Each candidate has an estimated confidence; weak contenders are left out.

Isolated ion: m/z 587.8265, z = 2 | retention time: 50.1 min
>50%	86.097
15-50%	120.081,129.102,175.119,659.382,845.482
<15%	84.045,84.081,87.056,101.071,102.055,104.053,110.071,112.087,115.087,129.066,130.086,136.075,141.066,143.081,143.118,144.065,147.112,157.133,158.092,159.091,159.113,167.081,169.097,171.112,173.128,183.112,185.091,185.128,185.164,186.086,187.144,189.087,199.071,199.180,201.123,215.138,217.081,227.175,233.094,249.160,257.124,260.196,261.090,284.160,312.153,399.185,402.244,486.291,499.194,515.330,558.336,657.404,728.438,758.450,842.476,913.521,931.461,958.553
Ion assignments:
86.097 → immonium L/I
87.056 → immonium N
112.087 → immonium R-NH3
158.092 → y1-NH3
173.128 → internal-IS-CO
175.119 → y1
183.112 → internal-IS-H2O
187.144 → internal-TI-CO
189.087 → a2
199.071 → b2-H2O
201.123 → internal-IS
215.138 → internal-TI
217.081 → b2
312.153 → b3-H2O
399.185 → b4-H2O
558.336 → y5
659.382 → y6
758.450 → y7
845.482 → y8
Sequence: DTISVTGNVLR
Conf.: 0.99
Other possibilities: none found
Mods: none
Formula: C49H87N15O18
Theoretical neutral mass: 1173.6354 Da
Species: Phaeocystis antarctica
Precursor neutral mass: 1173.638 Da
Residues the ladder does not order: D1-T2, G7-L10

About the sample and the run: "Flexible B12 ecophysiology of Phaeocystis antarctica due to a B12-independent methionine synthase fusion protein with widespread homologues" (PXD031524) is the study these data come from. Origin (species): Phaeocystis antarctica. The digestion used trypsin. Note that the instrument was Q Exactive.